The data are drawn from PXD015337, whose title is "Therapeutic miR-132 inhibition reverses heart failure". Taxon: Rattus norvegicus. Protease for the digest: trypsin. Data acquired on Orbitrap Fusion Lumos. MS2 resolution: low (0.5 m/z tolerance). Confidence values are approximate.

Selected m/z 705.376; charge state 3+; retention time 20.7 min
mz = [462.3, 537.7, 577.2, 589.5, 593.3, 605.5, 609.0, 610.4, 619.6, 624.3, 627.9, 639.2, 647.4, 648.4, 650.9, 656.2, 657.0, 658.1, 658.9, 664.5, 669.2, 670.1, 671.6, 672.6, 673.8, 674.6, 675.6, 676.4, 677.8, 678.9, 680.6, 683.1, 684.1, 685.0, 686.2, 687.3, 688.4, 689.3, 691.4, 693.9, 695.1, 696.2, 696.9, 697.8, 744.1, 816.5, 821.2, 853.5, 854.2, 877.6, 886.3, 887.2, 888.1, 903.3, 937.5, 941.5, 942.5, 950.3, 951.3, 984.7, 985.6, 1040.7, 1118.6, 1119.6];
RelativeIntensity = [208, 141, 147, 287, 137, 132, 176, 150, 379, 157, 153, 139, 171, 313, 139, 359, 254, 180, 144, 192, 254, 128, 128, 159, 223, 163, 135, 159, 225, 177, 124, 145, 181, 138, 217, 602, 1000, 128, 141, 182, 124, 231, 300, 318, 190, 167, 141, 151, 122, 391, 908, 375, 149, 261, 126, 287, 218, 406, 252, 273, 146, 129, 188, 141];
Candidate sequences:
1) SKQPRPQDHYVQLQVYK, probability 99%
PTMs: none
Formula: C95H148N28O27
Theoretical neutral mass: 2113.1069 Da
Explained intensity: 22%
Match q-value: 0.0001
Source protein: Cell surface glycoprotein MUC18 (Mcam, Q9EPF2)
Residues: 120-136
Measured neutral mass: 2113.106 Da
What each peak is:
- y7, 877.6
- y8, 1040.7
- y9++, 589.5
- y14++, 886.3
- y15++, 950.3
- b8, 937.5
- b10++, 619.6
- b14++, 853.5
- b16++, 984.7
- b6-H2O or y16+++, 676.4